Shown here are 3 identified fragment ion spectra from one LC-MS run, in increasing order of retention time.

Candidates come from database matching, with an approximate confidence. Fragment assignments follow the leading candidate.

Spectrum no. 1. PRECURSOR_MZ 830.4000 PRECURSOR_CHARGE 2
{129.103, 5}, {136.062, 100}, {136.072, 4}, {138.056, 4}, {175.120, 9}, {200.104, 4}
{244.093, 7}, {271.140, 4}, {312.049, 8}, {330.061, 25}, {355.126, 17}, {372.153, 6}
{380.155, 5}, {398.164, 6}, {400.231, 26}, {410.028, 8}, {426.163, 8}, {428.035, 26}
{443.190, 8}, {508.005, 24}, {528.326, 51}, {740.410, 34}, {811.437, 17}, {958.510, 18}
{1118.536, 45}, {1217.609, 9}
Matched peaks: 175.120 [y1], 400.231 [y3], 528.326 [y4], 740.410 [y6], 811.437 [y7], 958.510 [y8], 1118.536 [y9], 1217.609 [y10], 244.093 [b3], 372.153 [b4], 443.190 [b5], 355.126 [b4-NH3], 426.163 [b5-NH3], 200.104 [int(AQ)], 271.140 [int(AQA)]
Sequence: N(+0.98)GAQAVC(+57.02)FAPDKPQR 0.85

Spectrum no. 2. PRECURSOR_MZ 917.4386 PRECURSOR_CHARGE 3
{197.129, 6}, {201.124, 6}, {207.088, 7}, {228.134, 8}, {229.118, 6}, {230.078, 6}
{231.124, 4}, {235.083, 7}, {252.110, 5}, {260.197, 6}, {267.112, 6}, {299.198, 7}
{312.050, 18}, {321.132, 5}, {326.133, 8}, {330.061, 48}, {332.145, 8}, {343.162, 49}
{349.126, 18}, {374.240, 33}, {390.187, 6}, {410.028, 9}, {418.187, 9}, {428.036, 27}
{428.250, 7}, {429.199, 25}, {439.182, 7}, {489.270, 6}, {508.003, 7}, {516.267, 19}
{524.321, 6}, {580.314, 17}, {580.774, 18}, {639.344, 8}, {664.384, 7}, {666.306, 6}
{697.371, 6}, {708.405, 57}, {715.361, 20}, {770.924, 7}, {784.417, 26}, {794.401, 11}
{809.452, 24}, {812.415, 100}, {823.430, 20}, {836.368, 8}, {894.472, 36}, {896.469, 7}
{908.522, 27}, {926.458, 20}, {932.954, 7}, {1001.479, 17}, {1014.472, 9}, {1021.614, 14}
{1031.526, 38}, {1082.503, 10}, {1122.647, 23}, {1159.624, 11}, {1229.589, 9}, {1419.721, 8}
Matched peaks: 580.314 [y4], 708.405 [y5], 823.430 [y6], 894.472 [y7], 1031.526 [y8], 516.267 [y8^2], 1159.624 [y9], 1419.721 [y11], 1082.503 [y17^2], 228.134 [b2], 343.162 [b3], 1014.472 [b8], 326.133 [b3-NH3]
Sequence: LNDIEYHESIDEMKHADKYIER as its M+2 isotope 0.99

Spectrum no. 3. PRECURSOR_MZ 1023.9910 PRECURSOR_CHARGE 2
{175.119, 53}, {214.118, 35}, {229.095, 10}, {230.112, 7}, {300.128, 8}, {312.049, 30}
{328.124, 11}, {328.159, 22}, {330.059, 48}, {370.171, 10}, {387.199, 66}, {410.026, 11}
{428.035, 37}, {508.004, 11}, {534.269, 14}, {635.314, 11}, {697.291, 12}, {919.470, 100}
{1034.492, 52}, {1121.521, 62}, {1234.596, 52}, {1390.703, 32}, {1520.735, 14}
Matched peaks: 175.119 [y1], 387.199 [y3], 534.269 [y4], 635.314 [y5], 919.470 [y8], 1034.492 [y9], 1121.521 [y10], 1234.596 [y11], 1390.703 [y13], 214.118 [b2], 328.159 [b3], 370.171 [y3-NH3], 230.112 [int(QT)], 300.128 [int(NNA)]
Sequence: VNNAEEGVLSN(+0.98)GVQTFPDR 0.99

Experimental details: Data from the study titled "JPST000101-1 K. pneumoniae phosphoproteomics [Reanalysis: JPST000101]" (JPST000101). The specimen is from Klebsiella pneumoniae. The sample: extract: phosphopeptide enrichment. Protein digestion was performed with trypsin. Instrument = TripleTOF 5600.